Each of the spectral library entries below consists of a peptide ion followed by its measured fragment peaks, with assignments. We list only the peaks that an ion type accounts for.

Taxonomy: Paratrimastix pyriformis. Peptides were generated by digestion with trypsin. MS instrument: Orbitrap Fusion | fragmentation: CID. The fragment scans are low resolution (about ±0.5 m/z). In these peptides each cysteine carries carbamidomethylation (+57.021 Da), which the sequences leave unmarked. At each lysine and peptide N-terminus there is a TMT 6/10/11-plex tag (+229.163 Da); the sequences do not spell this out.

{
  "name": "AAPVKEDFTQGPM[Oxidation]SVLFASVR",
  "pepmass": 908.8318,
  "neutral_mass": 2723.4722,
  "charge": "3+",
  "mz": [585.48, 709.49, 802.11, 1177.61],
  "intensity": [100, 11, 12, 13],
  "label": ["b7++", "b9++", "b11++", "y19++"]
}
Probability: 0.99